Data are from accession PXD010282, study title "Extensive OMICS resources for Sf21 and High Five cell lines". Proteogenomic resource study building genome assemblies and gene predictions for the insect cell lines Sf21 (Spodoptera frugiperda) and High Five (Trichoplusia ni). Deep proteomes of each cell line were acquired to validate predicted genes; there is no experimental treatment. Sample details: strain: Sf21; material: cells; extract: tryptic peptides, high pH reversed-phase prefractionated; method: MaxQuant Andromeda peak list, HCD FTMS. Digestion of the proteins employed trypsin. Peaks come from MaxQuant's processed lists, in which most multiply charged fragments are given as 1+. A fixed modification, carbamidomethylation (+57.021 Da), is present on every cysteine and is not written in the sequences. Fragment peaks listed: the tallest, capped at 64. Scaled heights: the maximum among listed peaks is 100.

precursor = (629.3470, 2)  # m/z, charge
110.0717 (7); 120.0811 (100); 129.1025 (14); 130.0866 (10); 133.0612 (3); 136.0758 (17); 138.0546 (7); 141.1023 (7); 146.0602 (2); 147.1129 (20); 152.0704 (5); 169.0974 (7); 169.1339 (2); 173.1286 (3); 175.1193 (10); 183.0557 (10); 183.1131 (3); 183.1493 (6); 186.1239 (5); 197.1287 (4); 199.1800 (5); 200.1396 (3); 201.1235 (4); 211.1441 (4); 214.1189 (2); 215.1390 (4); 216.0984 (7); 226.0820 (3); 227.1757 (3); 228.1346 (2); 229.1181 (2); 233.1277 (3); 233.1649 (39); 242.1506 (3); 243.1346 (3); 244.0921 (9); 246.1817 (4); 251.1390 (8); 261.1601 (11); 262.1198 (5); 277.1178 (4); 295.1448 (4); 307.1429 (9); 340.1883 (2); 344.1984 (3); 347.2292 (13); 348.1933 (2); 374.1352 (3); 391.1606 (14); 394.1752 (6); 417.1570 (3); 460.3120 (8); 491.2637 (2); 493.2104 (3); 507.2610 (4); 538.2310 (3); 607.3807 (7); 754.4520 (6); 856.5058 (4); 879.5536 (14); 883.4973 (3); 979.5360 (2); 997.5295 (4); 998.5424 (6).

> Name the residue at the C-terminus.
K (lysine).

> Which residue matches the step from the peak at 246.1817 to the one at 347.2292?
The separation is 101.0475, consistent with threonine (T) at residue mass 101.0477.

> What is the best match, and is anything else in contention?
1) LFNEFFLTVK: near certain

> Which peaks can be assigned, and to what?
147.11,y1
246.18,y2
347.23,y3
460.31,y4
607.38,y5
754.45,y6
883.50,y7
997.53,y8
261.16,b2
129.10,y1-H2O
130.09,y1-NH3
979.54,y8-H2O
233.16,a2
173.13,internal TV-CO
183.11,internal TV-H2O
197.13,internal LT-H2O
201.12,internal TV
215.14,internal LT
216.10,internal NE-CO
226.08,internal NE-H2O
244.09,internal NE
262.12,internal FN
277.12,internal EF
295.14,internal FF
391.16,internal FNE
538.23,internal FNEF
120.08,imm F

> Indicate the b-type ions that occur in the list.
b2.

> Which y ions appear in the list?
y1, y2, y3, y4, y5, y6, y7 and y8.